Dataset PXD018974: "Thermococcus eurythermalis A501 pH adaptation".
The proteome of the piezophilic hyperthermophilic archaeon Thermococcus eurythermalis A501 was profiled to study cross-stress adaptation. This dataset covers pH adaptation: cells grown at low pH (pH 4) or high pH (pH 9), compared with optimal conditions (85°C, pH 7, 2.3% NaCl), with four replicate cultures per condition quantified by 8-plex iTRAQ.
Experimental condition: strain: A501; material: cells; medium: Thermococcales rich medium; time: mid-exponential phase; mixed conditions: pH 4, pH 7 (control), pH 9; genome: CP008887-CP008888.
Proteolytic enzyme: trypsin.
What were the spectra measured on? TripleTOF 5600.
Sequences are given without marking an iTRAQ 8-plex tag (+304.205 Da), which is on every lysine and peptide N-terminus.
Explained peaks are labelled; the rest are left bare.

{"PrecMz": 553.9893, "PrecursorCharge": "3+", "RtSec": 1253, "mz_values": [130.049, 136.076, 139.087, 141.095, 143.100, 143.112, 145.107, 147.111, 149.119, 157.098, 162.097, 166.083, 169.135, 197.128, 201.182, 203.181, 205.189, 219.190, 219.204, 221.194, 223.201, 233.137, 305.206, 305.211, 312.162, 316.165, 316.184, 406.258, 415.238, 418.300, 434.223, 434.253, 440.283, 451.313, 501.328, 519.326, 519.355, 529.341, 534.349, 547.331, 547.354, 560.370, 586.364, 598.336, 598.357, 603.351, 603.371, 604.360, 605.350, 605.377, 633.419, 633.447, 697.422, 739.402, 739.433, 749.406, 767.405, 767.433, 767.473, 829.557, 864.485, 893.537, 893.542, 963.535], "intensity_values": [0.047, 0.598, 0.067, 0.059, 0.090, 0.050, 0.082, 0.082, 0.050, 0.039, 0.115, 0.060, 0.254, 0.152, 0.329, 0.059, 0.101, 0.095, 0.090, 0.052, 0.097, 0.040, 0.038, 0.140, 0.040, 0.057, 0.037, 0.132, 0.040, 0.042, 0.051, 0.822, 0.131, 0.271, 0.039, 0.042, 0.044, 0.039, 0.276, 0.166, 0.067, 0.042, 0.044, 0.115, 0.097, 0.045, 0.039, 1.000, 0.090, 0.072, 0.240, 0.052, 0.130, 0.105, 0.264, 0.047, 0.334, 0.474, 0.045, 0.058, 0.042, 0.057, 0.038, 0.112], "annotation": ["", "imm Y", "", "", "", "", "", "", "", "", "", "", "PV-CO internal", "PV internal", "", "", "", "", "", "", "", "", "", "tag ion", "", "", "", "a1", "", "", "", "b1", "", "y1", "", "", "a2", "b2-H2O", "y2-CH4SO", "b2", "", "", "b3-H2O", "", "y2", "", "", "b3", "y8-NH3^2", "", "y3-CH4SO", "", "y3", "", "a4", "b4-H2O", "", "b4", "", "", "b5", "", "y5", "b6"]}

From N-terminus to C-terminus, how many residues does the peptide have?
The peptide has 9 residues.

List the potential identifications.
* EIGYPVVM(ox)K (firm, 99%)